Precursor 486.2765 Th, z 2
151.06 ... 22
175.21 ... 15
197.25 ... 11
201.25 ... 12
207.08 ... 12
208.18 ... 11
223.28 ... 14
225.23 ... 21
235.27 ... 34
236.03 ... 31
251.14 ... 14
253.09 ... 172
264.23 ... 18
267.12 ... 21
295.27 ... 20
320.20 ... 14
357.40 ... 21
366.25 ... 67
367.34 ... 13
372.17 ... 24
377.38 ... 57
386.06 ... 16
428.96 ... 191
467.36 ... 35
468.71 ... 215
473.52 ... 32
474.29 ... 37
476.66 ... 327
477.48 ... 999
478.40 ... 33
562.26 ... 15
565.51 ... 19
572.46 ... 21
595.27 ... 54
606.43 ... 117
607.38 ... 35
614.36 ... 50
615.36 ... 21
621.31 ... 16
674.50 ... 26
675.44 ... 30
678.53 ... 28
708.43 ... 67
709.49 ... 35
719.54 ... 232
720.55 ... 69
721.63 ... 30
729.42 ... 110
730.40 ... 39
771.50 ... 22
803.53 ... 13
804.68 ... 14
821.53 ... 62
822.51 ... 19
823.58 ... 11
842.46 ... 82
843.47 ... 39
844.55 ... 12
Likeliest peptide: DHINDIIK(+4.03)
Chance of being right: 0.99
PTMs: a SILAC label on K8
Elemental formula: C42H66[2H]4N12O14
Mass error: -0.1 ppm
Explained intensity: 61%
Backbone bonds with an ion: 6 of 7
Peak annotations: 151.06 (y1) | 377.38 (y3) | 606.43 (y5) | 719.54 (y6) | 428.96 (y7(2+)) | 253.09 (b2) | 366.25 (b3) | 595.27 (b5) | 708.43 (b6) | 821.53 (b7) | 474.29 (y4-18) | 235.27 (b2-18) | 225.23 (a2) | 477.48 (prec-18(2+)) | 367.34 (b3 M+1) | 607.38 (y5 M+1) | 709.49 (b6 M+1) | 720.55 (y6 M+1) | 822.51 (b7 M+1)

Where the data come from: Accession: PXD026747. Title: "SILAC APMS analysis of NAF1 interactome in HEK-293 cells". Species sampled: Homo sapiens. Sample details: strain: Flp-In T-REx 293; material: cells; time: 3 h induction. Cleavage enzyme: trypsin. The data come from LTQ Orbitrap Elite. Low-resolution MS/MS; allow 0.5 m/z on fragment masses.